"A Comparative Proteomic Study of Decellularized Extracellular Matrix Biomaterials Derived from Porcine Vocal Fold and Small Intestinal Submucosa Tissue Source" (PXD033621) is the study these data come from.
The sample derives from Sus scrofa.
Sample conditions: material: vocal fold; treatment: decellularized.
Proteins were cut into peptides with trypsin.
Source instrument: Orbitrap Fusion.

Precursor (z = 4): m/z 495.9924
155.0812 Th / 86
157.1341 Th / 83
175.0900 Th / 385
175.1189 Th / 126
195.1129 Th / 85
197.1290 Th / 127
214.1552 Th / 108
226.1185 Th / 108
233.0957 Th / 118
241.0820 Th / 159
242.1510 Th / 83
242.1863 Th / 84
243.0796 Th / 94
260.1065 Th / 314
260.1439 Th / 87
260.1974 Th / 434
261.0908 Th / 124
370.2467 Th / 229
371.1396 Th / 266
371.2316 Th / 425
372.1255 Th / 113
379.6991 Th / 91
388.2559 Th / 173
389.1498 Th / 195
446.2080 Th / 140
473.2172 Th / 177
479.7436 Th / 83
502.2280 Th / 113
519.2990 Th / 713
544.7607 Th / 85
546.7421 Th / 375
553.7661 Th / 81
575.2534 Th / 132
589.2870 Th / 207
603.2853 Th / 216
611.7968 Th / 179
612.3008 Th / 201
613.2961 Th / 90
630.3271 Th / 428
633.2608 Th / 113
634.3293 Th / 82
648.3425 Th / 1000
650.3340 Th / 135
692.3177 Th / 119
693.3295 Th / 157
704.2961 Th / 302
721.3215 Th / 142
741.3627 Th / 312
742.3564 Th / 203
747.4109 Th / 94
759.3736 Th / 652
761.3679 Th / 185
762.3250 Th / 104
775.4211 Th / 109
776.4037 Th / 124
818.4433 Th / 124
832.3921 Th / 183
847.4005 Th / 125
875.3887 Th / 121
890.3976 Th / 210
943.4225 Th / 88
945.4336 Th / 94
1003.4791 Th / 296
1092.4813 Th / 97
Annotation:
- 260.1974: y2 +LK
- 388.2559: y3 +Q
- 519.2990: y4 +M
- 648.3425: y5 +E
- 776.4037: y6 +Q
- 446.2080: b4
- 575.2534: b5 +E
- 704.2961: b6 +E
- 832.3921: b7 +K
- 1092.4813: b9 +ME
- 546.7421: b9++
- 603.2853: b10++ +I
- 242.1863: y2-H2O
- 370.2467: y3-H2O
- 371.2316: y3-NH3
- 630.3271: y5-H2O
- 759.3736: y6-NH3
- 379.6991: y6-H2O++
- 473.2172: b8-H2O++
- 175.0900: a2
- 214.1552: internal IQ-CO
- 233.0957: internal ME-CO
- 242.1510: internal IQ
- 243.0796: internal ME-H2O
- 260.1065: internal MQ
- 260.1439: internal MK
- 261.0908: internal ME
- 371.1396: internal QEM-H2O
- 389.1498: internal QEM
Suggested sequence: AMKDEEKMEIQEMQLK [uncertain] / AMKDEEKMELQEMQLK [uncertain]